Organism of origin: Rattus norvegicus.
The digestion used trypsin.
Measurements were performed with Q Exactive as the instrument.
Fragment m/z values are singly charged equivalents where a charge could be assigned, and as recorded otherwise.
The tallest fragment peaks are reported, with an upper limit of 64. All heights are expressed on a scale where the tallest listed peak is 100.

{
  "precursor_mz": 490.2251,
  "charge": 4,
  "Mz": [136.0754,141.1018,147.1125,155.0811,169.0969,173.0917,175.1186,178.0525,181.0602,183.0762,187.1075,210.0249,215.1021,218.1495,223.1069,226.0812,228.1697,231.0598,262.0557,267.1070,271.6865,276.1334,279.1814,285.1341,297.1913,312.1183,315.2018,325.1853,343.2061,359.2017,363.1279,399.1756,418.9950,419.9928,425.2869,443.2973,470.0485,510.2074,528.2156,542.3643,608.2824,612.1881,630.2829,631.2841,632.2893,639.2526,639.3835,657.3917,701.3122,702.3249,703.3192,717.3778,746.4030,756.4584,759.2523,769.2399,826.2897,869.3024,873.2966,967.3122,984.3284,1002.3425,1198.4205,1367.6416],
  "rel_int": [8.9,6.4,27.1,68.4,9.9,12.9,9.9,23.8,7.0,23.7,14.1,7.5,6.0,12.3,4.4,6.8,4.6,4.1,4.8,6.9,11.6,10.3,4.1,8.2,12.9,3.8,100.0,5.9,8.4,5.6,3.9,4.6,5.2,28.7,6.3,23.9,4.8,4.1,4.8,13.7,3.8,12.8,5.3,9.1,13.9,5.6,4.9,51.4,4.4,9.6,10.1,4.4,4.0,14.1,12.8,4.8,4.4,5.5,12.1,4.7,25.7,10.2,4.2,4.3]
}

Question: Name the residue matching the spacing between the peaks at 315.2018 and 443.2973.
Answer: It works out to 128.0955, which fits lysine (K) (residue mass 128.0950).

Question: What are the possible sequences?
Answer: EAENFHEDDDVDVKPAK
How sure: 99%

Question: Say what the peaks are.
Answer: y1 (147.1125), a2 (173.0917), b2-H2O (183.0762), y2 (218.1495), y5(2+) (271.6865), y3-H2O (297.1913), b3-H2O (312.1183), y3 (315.2018), internal NFH (399.1756), y4-H2O (425.2869), y4 (443.2973), internal ENFH (528.2156), y5 (542.3643), y6-H2O (639.3835), y6 (657.3917), y7 (756.4584), y12 (1367.6416)

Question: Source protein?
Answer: Nexilin (Nexn, Q9Z2J4), residues 465 to 481 (shared; other genes: 1).

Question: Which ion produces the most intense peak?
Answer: At m/z 315.2018: y3, corresponding to the last 3 residues (PAK), charge 1+.